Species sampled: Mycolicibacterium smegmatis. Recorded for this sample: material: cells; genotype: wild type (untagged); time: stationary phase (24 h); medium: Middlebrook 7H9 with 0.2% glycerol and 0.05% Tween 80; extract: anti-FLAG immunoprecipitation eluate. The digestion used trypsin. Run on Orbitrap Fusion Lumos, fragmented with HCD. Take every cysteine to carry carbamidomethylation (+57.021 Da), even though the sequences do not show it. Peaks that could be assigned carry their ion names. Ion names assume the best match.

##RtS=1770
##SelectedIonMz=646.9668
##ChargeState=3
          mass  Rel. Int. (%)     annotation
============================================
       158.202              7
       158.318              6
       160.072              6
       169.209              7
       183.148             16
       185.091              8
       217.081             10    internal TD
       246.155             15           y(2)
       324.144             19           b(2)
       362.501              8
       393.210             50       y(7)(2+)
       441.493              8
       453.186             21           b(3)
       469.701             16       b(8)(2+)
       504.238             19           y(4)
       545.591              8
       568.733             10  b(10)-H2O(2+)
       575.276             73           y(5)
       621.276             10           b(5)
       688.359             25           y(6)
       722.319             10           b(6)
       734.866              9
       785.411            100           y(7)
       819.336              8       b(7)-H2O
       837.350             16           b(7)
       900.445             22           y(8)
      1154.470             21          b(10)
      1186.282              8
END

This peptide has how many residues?
17 amino acid residues.

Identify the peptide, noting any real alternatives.
WHEPATDTTDPIAEEAR (prob. 98%)

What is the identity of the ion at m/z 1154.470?
At m/z 1154.470: b(10), corresponding to the first 10 residues (WHEPATDTTD), charge 1+.

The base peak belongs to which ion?
m/z 785.411 corresponds to y(7), i.e. the last 7 residues (PIAEEAR), charge 1+.

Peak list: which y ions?
y2, y4, y5, y6, y7 and y8.